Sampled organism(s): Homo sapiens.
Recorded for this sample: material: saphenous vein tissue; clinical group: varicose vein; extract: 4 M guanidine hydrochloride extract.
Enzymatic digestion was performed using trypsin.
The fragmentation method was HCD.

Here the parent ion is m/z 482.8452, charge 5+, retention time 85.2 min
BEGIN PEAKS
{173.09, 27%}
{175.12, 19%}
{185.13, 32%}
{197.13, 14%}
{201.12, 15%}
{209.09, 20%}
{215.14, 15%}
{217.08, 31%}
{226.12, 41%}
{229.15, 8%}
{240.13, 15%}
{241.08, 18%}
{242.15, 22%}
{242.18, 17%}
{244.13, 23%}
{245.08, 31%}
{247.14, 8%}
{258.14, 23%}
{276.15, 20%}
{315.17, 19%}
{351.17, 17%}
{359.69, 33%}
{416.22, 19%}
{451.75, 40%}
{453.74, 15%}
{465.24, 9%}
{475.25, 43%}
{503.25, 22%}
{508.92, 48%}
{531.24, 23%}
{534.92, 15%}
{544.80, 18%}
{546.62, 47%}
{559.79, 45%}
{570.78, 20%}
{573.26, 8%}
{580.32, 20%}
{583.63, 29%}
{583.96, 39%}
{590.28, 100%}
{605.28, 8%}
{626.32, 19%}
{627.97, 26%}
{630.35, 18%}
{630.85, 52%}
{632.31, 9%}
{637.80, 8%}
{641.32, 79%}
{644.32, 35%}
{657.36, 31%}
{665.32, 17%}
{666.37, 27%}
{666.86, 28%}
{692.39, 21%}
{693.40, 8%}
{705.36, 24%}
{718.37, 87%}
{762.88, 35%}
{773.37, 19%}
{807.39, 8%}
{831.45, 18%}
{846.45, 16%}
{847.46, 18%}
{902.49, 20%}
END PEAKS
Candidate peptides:
1. LKGTEDELDKYSEALKDAQEK [very high, 99%]
Modifications: none | Calculated mass: 2409.1911 Da | Mass error: -0.6 ppm | Share of listed intensity explained: 58% | Backbone bonds with an ion: 14 of 20 | Observed mass: 2409.190 Da | Residues whose order the peaks leave open: L1-K2, G3-E5, S12-E13, A18-Q19, E20-K21
Identified fragments: 590.28 (y5), 718.37 (y6), 641.32 (y11²⁺), 508.92 (y13³⁺), 546.62 (y14³⁺), 559.79 (y10²⁺), 475.25 (y4), 451.75 (y8²⁺), 644.32 (b6), 762.88 (y13²⁺), 359.69 (y6²⁺), 185.13 (internal-AL), 245.08 (internal-ED), 217.08 (internal-SE), 627.97 (y16³⁺), 705.36 (y12²⁺), 244.13 (internal-DK), 258.14 (y2-H2O), 276.15 (y2), 902.49 (y8), 315.17 (internal-KDA), 773.37 (b7), 626.32 (b6-H2O), 831.45 (y7), 351.17 (y6-NH3²⁺), 242.18 (b2), 240.13 (y6³⁺), 632.31 (y11-H2O²⁺)